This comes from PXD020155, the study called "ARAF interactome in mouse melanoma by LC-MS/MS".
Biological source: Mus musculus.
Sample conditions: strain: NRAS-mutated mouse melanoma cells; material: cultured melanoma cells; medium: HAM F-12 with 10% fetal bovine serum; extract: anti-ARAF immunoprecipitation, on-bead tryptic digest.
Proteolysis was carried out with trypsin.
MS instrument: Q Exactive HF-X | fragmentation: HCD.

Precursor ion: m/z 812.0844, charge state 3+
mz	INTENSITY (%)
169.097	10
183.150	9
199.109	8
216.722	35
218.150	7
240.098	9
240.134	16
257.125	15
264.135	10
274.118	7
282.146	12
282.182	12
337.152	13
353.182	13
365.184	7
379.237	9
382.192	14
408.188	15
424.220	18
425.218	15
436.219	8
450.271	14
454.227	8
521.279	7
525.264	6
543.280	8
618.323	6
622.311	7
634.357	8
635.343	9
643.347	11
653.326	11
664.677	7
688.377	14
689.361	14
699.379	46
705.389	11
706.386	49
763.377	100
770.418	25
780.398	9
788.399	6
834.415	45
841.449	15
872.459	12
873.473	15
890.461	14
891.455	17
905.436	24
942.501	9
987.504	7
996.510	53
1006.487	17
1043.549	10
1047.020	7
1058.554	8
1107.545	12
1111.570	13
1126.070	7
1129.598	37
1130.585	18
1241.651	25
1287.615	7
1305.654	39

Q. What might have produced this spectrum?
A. QQPAPLAPSPAAPTTTAAPTTM[Oxidation]AAR (prob. 99%)

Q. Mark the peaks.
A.
ion	m/z
y7	763.38
y7^2+	382.19
y8	834.42
y9	905.44
y10	1006.49
y11	1107.55
y13	1305.65
y13^2+	653.33
b2	257.13
b4	425.22
b6	635.34
b7	706.39
b9	890.46
b11	1058.55
b12	1129.60
y7-CH4SO	699.38
y8-CH4SO	770.42
y9-CH4SO	841.45
y10-CH4SO	942.50
y11-CH4SO	1043.55
y13-CH4SO	1241.65
y13-H2O	1287.62
y19-H2O^2+	891.46
y21-H2O^2+	996.51
b2-NH3	240.10
b3-NH3	337.15
b4-NH3	408.19
b6-NH3	618.32
b7-H2O	688.38
b7-NH3	689.36
b9-H2O	872.46
b12-H2O	1111.57
PA internal	169.10
PT internal	199.11
PAA internal	240.13
PSP-H2O internal	264.14
PSP internal	282.15
APL internal	282.18
APSP internal	353.18
PSPAA internal	424.22
PAPLA internal	450.27
PTTTAA internal	543.28

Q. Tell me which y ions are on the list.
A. y7, y8, y9, y10, y11 and y13.

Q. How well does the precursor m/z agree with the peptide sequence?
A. Computed m/z 812.0847, giving -0.3 ppm error.

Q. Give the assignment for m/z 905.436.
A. The peak at m/z 905.436 comes from y9, that is, the last 9 residues (AAPTTMAAR), charge 1+.